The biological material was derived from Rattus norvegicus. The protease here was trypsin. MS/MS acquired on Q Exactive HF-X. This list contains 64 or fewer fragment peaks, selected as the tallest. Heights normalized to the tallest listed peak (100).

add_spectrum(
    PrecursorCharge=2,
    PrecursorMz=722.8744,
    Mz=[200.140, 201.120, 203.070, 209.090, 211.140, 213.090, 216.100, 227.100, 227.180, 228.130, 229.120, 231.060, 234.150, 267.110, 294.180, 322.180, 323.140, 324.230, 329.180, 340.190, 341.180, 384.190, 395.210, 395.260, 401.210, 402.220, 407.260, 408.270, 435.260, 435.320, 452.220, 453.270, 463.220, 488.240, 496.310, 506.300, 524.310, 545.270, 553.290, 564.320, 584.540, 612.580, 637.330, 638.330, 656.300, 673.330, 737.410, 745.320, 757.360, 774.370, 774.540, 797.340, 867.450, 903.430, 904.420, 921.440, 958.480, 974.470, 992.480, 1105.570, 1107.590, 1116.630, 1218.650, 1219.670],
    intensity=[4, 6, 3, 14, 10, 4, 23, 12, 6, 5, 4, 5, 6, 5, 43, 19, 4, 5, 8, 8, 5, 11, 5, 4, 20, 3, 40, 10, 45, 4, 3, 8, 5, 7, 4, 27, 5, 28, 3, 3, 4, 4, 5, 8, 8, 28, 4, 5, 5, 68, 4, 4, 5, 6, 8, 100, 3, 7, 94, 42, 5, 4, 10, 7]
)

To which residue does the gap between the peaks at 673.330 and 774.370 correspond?
Observed difference: 101.040. Matching residue: threonine (T). Residue mass: 101.048.

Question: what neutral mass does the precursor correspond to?
The calculation (m/z − 1.00728) × 2 returns 1443.734 Da.

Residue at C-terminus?
Arginine, written R.

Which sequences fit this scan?
EPILAFTQGSPER - 99%

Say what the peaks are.
401.21 y3; 488.24 y4; 545.27 y5; 673.33 y6; 774.37 y7; 921.44 y8; 992.48 y9; 1105.57 y10; 553.29 y10^2+; 1218.65 y11; 227.10 b2; 340.19 b3; 453.27 b4; 524.31 b5; 384.19 y3-NH3; 656.30 y6-NH3; 757.36 y7-NH3; 903.43 y8-H2O; 904.42 y8-NH3; 452.22 y8-H2O^2+; 974.47 y9-H2O; 209.09 b2-H2O; 322.18 b3-H2O; 435.26 b4-H2O; 506.30 b5-H2O; 496.31 a5; 324.23 internal-PIL

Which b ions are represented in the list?
b2, b3, b4 and b5.

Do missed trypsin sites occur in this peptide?
None present.

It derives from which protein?
Delta-1-pyrroline-5-carboxylate dehydrogenase, mitochondrial (Aldh4a1, P0C2X9), residues 34 to 46; it is shared, with other genes numbering 2.